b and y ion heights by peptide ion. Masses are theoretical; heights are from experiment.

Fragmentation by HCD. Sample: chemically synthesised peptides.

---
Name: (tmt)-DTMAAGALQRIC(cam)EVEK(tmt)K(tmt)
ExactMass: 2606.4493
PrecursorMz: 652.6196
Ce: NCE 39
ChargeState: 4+
moz: [1250.718,1081.613,1016.093,980.574,960.502,945.056,881.026,862.576,847.418,823.913,776.381,755.094,733.534,721.411,719.360,682.405,677.731,654.052,648.322,630.373,625.863,622.835,577.285,545.847,507.306,481.326,446.245,431.792,376.276,367.270,345.197]
rel_int: [0.032,0.065,0.097,0.097,0.065,0.113,0.048,0.048,0.306,0.065,0.258,0.097,0.032,0.081,0.145,0.226,0.065,0.048,0.323,0.081,0.274,0.065,0.210,0.081,0.065,0.145,0.226,0.065,1.000,0.210,0.855]
assignment: ["y6","y15^2","y14^2","y13^2","b8","y12^2","y10^2","y3","b7","b13^2","b6","y16^3","y2","y15^3","b5","y7^2","y14^3","y13^3","b4","y12^3","y6^2","b10^2","b3","y5^2","y8^3","y4^2","b2","y3^2","y1","y2^2","b1"]

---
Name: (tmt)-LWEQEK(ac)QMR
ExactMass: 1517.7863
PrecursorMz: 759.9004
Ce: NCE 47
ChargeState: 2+
moz: [1176.547,990.467,915.477,861.425,786.435,733.366,658.376,604.324,529.334,434.218,343.254,306.159,175.119]
rel_int: [0.040,0.050,0.130,0.070,0.130,0.030,0.320,0.210,0.300,0.100,1.000,0.170,0.740]
assignment: ["y8","y7","b5","y6","b4","y5","b3","y4","b2","y3","b1","y2","y1"]

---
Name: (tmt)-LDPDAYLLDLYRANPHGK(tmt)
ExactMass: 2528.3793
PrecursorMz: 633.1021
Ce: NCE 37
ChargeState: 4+
moz: [1358.740,1245.656,1130.630,1036.560,1017.545,988.034,980.523,931.996,930.520,904.461,895.002,874.975,852.489,839.456,813.470,781.452,756.928,741.398,700.386,691.376,670.361,667.409,642.872,597.003,586.330,570.356,555.334,542.649,504.954,504.799,458.281,433.297,428.917,391.230,376.276,343.254,334.208,285.682]
rel_int: [0.020,0.070,0.020,0.030,0.170,0.010,0.010,0.240,0.040,0.660,0.110,0.030,0.050,0.020,0.430,0.030,1.000,0.940,0.870,0.030,0.540,0.150,0.470,0.020,0.150,0.110,0.030,0.050,0.080,0.040,0.470,0.560,0.060,0.010,0.070,0.060,0.060,0.110]
assignment: ["b10","b9","b8","y16^2","b7","y15^2","b15^2","b14^2","y14^2","b6","y13^2","b13^2","y6","b12^2","y12^2","y5","y11^2","b5","y10^2","y16^3","b4","y4","y9^2","y13^3","y8^2","y3","b3","y12^3","y11^3","y7^2","b2","y2","y9^3","y5^2","y1","b1","y4^2","y3^2"]

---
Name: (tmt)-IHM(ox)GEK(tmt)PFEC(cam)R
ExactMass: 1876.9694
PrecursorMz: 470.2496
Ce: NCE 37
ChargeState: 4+
moz: [813.413,708.313,699.839,626.321,611.261,597.811,585.839,533.289,480.313,464.192,407.210,390.895,354.660,343.254,342.689,335.150,314.178,240.660,175.119]
rel_int: [0.020,0.960,0.060,0.980,0.330,0.190,0.060,0.470,0.870,0.180,0.070,0.100,0.260,1.000,0.130,0.430,0.190,0.650,0.230]
assignment: ["b5","y5","y9^2","y8^2","y4","y7^2","b6^2","y6^2","b2","y3","b5^2","b6^3","y5^2","b1","b4^2","y2","b3^2","b2^2","y1"]